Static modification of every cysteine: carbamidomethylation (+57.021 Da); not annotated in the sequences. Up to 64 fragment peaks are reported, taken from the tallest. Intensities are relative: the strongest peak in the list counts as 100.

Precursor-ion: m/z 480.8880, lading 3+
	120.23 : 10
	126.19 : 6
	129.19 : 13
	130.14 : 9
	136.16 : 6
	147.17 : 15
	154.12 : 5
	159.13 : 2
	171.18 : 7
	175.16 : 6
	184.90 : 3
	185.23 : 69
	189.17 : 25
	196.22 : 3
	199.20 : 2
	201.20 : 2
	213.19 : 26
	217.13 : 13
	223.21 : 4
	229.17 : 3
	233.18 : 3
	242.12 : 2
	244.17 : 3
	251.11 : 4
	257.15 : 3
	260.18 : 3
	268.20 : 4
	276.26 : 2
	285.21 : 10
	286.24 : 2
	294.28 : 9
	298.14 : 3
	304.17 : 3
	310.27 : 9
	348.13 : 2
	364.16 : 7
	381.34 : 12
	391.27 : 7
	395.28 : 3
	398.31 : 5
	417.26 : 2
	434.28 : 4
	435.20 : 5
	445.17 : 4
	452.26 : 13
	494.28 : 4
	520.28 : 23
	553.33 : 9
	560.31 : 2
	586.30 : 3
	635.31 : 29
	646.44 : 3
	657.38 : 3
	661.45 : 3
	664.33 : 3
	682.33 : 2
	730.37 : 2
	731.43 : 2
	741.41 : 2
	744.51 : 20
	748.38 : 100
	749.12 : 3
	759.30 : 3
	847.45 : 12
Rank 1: LFHCSNETGTFK
Match confidence: very strong
Modifications: only the fixed ones
Molecular formula: C63H93N17O20S
Monoisotopic mass: 1439.6503 Da
Precursor mass error: -5.7 ppm
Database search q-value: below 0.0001
Measured neutral mass: 1439.642 Da
Order taken from the database: L1-H3, C4-N6
Annotated peaks: {"y(1)": 147.17, "y(2)": 294.28, "y(3)": 395.28, "y(4)": 452.26, "y(5)": 553.33, "y(6)": 682.33, "b(3)": 398.31, "b(6)": 759.30, "y(1)-H2O": 129.19, "a(2)": 233.18, "imm F": 120.23}

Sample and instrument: The sample was obtained from Prymnesium parvum. Sample details: strain: 12B1; material: lyophilized cell pellet; extract: tryptic peptides (urea/SDS lysate). Digestion of the proteins employed trypsin. The instrument was Orbitrap Fusion, and the fragmentation method was HCD. Fragment masses are of low resolution, good to about 0.5 m/z.